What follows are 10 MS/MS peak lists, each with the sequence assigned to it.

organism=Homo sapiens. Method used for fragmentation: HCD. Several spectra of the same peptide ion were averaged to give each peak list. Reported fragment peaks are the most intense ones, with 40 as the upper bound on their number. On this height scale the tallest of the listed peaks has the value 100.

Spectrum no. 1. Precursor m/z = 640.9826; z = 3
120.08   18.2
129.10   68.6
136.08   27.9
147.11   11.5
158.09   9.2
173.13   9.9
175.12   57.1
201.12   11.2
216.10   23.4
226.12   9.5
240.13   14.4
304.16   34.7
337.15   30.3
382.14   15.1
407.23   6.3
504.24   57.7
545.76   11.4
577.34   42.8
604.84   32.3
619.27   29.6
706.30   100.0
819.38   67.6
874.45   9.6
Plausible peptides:
#1 KQIEQM(+15.99)QSLISDAEER | probable
Formula: C78H133N23O31S | Monoisotopic mass: 1919.9259 Da | Stretches of unproven order: K1-L9, A13-E14
Fragment matches: 706.30 [y6], 819.38 [y7], 504.24 [y4], 175.12 [y1], 304.16 [y2], 619.27 [y5], 216.10 [QS internal], 120.08 [b2-H2O(2+)], 240.13 [b2-NH3], 201.12 [SL internal], 173.13 [SL-CO internal], 158.09 [y1-NH3]

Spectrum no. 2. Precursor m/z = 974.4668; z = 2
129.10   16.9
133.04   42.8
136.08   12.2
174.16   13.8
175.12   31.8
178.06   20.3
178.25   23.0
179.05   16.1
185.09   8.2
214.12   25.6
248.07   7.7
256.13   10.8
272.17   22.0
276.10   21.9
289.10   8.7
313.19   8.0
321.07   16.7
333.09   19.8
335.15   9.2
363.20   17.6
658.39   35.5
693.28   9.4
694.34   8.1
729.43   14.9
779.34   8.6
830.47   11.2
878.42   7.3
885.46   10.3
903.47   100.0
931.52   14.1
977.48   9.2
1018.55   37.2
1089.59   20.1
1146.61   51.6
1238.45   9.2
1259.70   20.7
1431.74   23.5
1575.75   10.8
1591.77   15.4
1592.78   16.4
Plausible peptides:
#1 MAC(+57.02)GPGDLQSLTSPLSSAR | probable
Formula: C79H134N24O29S2 | Monoisotopic mass: 1946.9190 Da | Stretches of unproven order: M1-P5, G6-D7, L11-A18
Fragment matches: 1146.61 [y11], 133.04 [immonium C(cam)], 1018.55 [y10], 175.12 [y1], 1431.74 [y14], 1259.70 [y12], 931.52 [y9], 289.10 [AC(+57.02)G internal]

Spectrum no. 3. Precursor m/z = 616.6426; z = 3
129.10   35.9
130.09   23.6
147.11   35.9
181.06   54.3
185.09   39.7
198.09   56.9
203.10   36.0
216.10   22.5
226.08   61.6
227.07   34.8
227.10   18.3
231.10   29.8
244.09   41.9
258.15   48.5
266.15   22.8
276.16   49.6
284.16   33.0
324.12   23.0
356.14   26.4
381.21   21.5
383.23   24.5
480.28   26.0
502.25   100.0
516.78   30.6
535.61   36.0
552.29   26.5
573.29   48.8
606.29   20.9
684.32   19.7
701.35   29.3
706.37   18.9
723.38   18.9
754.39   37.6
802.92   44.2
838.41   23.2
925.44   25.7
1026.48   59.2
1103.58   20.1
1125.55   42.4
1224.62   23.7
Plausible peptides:
#1 QDPPSVVVTSHQAPEEK | confident
Formula: C79H126N22O29 | Monoisotopic mass: 1846.9061 Da | Stretches of unproven order: Q1-D2, P4-V6
Fragment matches: 502.25 [y4], 226.08 [b2-H2O], 1026.48 [y9], 276.16 [y2], 573.29 [y5], 258.15 [y2-H2O], 802.92 [y15(2+)], 1125.55 [y10], 244.09 [b2], 185.09 [PS internal], 754.39 [y14(2+)], 203.10 [y3(2+)], 535.61 [y15(3+)], 129.10 [y1-H2O], 147.11 [y1], 227.07 [b2-NH3], 284.16 [PSV internal], 701.35 [y6], 356.14 [PEE internal], 480.28 [PPSVV internal], 925.44 [y8], 383.23 [PSVV internal], 1224.62 [y11], 130.09 [y1-NH3], 838.41 [y7], 324.12 [b3-NH3], 266.15 [PSV-H2O internal], 216.10 [a2], 381.21 [PPSV internal], 606.29 [b6-H2O], 684.32 [y6-NH3], 227.10 [PE internal]

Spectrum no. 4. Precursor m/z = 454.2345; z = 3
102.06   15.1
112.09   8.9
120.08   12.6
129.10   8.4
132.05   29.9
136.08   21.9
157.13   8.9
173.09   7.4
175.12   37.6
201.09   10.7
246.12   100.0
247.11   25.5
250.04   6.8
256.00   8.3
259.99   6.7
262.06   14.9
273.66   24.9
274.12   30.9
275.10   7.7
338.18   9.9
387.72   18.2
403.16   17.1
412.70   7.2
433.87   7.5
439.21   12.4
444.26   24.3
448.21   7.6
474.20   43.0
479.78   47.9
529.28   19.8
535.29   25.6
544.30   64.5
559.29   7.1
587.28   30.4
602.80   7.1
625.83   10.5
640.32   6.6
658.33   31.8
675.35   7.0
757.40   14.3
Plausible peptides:
#1 MAAEALAAEAVASR | probable
Formula: C56H97N17O20S | Monoisotopic mass: 1359.6816 Da | Stretches of unproven order: M1-A3, A8-S13
Fragment matches: 246.12 [a3], 544.30 [y11(2+)], 479.78 [y10(2+)], 474.20 [b5], 175.12 [y1], 658.33 [b7], 274.12 [b3], 587.28 [b6], 535.29 [y11-H2O(2+)], 444.26 [y9(2+)], 387.72 [y8(2+)], 403.16 [b4], 102.06 [immonium E], 757.40 [y8-NH3], 201.09 [AE internal], 112.09 [immonium R-NH3], 173.09 [AE-CO internal], 559.29 [a6], 640.32 [b7-H2O]

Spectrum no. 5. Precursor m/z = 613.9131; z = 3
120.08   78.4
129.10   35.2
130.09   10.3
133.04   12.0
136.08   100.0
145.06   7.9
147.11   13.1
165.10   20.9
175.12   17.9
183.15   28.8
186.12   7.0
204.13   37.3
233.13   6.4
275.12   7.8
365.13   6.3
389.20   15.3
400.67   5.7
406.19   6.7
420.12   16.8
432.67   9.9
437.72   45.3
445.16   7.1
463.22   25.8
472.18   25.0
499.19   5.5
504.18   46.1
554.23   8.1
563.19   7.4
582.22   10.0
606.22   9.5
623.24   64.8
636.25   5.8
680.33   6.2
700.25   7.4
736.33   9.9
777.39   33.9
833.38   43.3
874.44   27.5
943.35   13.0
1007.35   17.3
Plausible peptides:
#1 FC(+57.02)HHM(+15.99)YDPIC(+57.02)GSDGK | confident
Formula: C77H110N22O25S3 | Monoisotopic mass: 1838.7175 Da | Stretches of unproven order: F1-H3, Y6-D7, S12-D13
Fragment matches: 136.08 [immonium Y], 120.08 [immonium F], 623.24 [y6], 504.18 [b7(2+)], 833.38 [y8], 204.13 [y2], 129.10 [y1-H2O], 463.22 [y5], 1007.35 [b7], 420.12 [C(+57.02)GSD internal], 147.11 [y1], 943.35 [b7-CH4SO], 133.04 [immonium C(cam)], 130.09 [y1-NH3], 582.22 [b4], 736.33 [y7], 606.22 [y6-NH3], 554.23 [a4], 145.06 [GS internal], 275.12 [HH internal], 563.19 [HM(+15.99)YD internal], 445.16 [b3], 186.12 [y2-H2O], 406.19 [y4], 365.13 [b5(2+)]

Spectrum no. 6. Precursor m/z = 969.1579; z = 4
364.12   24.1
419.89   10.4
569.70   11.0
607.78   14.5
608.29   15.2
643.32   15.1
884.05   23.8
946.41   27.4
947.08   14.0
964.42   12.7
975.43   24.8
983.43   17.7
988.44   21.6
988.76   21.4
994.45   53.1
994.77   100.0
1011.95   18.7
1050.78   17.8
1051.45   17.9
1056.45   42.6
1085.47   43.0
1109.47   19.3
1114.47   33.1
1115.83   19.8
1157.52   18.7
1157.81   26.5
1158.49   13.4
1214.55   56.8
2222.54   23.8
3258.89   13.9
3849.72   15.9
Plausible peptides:
#1 GDSGSESSWGSSTGSSSGNHGGSGGGNGHKPGC(+57.02)EKPGNEAR | probable
Formula: C150H229N55O65S | Monoisotopic mass: 3872.6025 Da | Stretches of unproven order: G1-S5, S12-H20, G22-K30, P31-K35, P36-R41
Fragment matches: 994.77 [y32(3+) iso1], 1214.55 [y11], 994.45 [y32(3+)], 1085.47 [y34(3+)], 1056.45 [y33(3+)], 1114.47 [y35(3+)], 946.41 [y30(3+)], 975.43 [y31(3+)], 1157.52 [y36(3+)], 1011.95 [y21(2+)], 983.43 [y20(2+)], 608.29 [y11(2+) iso1], 643.32 [y6], 607.78 [y11(2+)]

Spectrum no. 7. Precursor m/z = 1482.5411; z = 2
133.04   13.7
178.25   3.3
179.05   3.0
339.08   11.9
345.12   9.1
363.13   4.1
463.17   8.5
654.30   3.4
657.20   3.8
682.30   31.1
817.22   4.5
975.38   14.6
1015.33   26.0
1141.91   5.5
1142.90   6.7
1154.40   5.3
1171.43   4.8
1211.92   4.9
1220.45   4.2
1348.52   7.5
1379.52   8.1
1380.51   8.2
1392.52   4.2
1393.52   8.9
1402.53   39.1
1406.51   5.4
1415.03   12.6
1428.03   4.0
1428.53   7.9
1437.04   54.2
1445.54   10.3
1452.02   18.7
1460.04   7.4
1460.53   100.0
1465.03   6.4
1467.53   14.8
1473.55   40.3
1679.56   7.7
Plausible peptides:
#1 TTC(+57.02)YRPSC(+57.02)C(+57.02)VSTC(+57.02)C(+57.02)RPTC(+57.02)SSGSC(+57.02)C(+57.02) | probable
Formula: C109H178N38O43S8 | Monoisotopic mass: 2963.0676 Da | Stretches of unproven order: T1-C3, Y4-R5, P6-V10, S11-C14, P16-T17, S19-S22
Fragment matches: 682.30 [b5], 1015.33 [y9], 975.38 [b15(2+)], 133.04 [immonium C(cam)], 339.08 [y2], 345.12 [b3-H2O], 1393.52 [b23(2+)], 1679.56 [y14], 1171.43 [y10], 817.22 [y7], 363.13 [b3], 657.20 [y6], 654.30 [a5], 179.05 [y1]

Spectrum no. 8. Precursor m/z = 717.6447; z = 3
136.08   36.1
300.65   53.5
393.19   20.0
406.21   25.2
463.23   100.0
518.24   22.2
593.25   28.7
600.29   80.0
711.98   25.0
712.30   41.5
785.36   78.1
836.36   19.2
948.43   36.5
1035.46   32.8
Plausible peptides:
#1 GERHGSSSGSSSSYGQHGSGSR | probable
Formula: C82H127N33O36 | Monoisotopic mass: 2149.9121 Da | Stretches of unproven order: G1-H4, G5-S12, S19-R22
Fragment matches: 463.23 [y5], 600.29 [y6], 785.36 [y8], 300.65 [y6(2+)], 712.30 [b15(2+)], 948.43 [y9], 136.08 [immonium Y], 1035.46 [y10], 593.25 [b13-H2O(2+)], 406.21 [y4], 711.98 [prec-NH3(3+)], 518.24 [y10(2+)], 393.19 [y8(2+)], 836.36 [y18(2+)]

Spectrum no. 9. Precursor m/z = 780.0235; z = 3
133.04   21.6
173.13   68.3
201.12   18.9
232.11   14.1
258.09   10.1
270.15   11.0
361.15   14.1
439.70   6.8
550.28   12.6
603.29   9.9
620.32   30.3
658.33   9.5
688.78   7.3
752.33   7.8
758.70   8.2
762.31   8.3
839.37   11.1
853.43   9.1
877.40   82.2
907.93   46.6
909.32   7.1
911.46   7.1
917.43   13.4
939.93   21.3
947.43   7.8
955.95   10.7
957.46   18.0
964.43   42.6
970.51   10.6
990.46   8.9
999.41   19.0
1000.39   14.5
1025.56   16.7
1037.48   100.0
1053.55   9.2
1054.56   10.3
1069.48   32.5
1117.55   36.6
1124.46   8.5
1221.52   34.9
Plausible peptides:
#1 TVC(+57.02)VPRTVGM(+15.99)PC(+57.02)SPC(+57.02)PQGRY | probable
Formula: C96H156N30O30S4 | Monoisotopic mass: 2337.0486 Da | Stretches of unproven order: T1-V2, P5-G9, P14-C15, P16-Y20
Fragment matches: 1037.48 [y18-CH4SO(2+)], 877.40 [y7], 173.13 [a2], 907.93 [y16-CH4SO(2+)], 964.43 [y8], 1117.55 [b10], 1221.52 [y10], 1069.48 [y18(2+)], 620.32 [y5], 133.04 [immonium C(cam)], 939.93 [y16(2+)], 201.12 [b2], 361.15 [b3], 550.28 [b10-H2O(2+)], 970.51 [b9], 1054.56 [b10-CH4SO iso1], 258.09 [PC(+57.02) internal], 603.29 [y5-NH3], 658.33 [PRTVGM(+15.99) internal], 1053.55 [b10-CH4SO], 1124.46 [y9], 758.70 [prec-CH4SO(3+)]

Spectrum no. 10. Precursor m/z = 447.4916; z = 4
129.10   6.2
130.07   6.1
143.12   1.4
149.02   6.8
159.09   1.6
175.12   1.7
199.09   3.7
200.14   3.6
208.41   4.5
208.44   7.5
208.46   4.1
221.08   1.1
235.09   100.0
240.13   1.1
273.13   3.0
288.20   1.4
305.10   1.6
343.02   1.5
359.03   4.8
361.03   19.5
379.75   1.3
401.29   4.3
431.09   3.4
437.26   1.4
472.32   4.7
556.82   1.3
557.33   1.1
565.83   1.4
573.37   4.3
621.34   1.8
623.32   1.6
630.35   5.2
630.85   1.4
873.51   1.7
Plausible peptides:
#1 NWNIEEKDGKTAILR | confident
Formula: C78H127N23O25 | Monoisotopic mass: 1785.9373 Da | Stretches of unproven order: N1-I4, E6-K7, G9-K10
Fragment matches: 630.35 [y11(2+)], 472.32 [y4], 573.37 [y5], 401.29 [y3], 273.13 [a2], 621.34 [y11-H2O(2+)], 873.51 [y8], 175.12 [y1], 159.09 [immonium W], 437.26 [y8(2+)], 630.85 [y11(2+) iso1], 288.20 [y2], 565.83 [y10(2+)], 379.75 [y7(2+)], 556.82 [y10-H2O(2+)]